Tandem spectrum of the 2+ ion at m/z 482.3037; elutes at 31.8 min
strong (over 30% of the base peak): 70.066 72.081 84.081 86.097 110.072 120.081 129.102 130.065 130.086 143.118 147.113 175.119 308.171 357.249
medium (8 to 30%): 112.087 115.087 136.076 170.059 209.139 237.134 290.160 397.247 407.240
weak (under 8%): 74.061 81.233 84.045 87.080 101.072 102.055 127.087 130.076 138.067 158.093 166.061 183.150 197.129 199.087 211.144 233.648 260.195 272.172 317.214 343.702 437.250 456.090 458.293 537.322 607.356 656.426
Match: GLHVVTPLK
Conf.: 0.99
Modifications: none
Chemical formula: C45H78N12O11
Calculated monoisotopic mass: 962.5913 Da
Share of listed intensity explained: 73%
Bond coverage: 7 of 8
Protein: Bifunctional non-homologous end joining protein LigD (SAMN04488557_1468, A0A1I7NBJ3)
Residues: 428-436
Neutral mass: 962.593 Da
Order taken from the database: G1-L2
Peak identities:
y1	147.113
y2	260.195
y3	357.249
y4	458.293
y6	656.426
y7^2+	397.247
b3	308.171
b4	407.240
b6	607.356
y1-18	129.102
y1-17	130.086
b3-18	290.160
b7-18^2+	343.702
a2	143.118
internal PL-28	183.150
internal HV-28	209.139
internal PL	211.144
internal HV	237.134
internal HVVT	437.250
Imm-P	70.066
Imm-V	72.081
Imm-T	74.061
Imm-K-17	84.081
Imm-L/I	86.097
Imm-H	110.072

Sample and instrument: In terms of species, the sample is from Hyphomicrobium sp. MC8b. Sample conditions: strain: MC8b; material: cells; medium: mineral minimal medium; time: exponential phase; genome: PRJEB40967. Digest: trypsin. The peptides were measured on Q Exactive HF.